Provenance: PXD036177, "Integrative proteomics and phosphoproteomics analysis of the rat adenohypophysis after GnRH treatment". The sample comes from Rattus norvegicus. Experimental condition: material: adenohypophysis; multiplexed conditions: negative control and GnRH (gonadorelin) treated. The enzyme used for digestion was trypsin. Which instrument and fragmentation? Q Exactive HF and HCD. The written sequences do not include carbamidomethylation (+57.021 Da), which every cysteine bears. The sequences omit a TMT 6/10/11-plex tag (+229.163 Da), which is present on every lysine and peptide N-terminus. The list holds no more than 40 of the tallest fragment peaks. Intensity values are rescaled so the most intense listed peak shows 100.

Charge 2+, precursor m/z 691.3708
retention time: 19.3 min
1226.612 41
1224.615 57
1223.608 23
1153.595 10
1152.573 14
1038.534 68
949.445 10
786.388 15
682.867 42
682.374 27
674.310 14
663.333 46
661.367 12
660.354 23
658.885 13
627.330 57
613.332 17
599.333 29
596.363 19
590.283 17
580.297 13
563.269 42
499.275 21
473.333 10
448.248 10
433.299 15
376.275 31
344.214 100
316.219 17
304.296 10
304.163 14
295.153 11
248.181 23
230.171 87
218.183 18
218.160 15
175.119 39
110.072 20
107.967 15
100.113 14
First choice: NPSEEYGK
Confidence: 95%
Elemental formula: C55[13C]8H98N12[15N]2O20; Explained intensity: 40%; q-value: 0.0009; Protein: DNA mismatch repair protein Mlh1 (Mlh1, P97679); Location: 168-175; Precursor neutral mass: 1380.727 Da
Ion assignments:
ion	m/z
b1	344.214
whole tag	230.171
y7	1038.534
parent-NH3++	682.867
y1	376.275
parent-H2O++	682.374
y3	596.363
a1	316.219
b5	786.388
y2	433.299
b6	949.445